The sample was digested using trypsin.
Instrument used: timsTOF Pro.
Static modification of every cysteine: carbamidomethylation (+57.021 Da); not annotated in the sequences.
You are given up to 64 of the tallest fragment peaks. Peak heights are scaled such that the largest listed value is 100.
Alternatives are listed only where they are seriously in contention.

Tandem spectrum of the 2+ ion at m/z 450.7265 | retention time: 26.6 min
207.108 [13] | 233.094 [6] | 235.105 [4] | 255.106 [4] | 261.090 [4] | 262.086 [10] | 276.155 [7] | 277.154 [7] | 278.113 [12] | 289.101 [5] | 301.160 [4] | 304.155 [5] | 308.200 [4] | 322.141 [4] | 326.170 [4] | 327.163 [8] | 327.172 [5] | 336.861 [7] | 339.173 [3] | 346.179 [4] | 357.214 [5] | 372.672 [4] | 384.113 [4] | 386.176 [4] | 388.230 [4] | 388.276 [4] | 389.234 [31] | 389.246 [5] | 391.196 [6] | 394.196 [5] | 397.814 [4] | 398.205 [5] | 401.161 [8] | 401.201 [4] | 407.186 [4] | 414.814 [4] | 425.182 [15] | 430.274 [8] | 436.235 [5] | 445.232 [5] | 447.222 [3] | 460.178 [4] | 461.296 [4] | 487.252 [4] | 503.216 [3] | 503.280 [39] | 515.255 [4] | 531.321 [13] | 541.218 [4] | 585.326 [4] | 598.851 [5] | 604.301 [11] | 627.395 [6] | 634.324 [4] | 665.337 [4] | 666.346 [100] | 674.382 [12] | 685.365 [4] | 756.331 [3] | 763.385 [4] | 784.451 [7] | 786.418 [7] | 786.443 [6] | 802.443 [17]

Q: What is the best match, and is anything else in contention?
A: SFYNIEK (90%)

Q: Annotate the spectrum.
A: 235.105 is b2+, 276.155 is y2+, 389.234 is y3+, 391.196 is YNI internal, 398.205 is y6-H2O++, 425.182 is FYN internal, 503.280 is y4+, 666.346 is y5+

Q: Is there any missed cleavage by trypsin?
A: Zero.

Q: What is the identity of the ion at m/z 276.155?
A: The signal at m/z 276.155 corresponds to y2+, namely the last 2 residues (EK), charge 1+.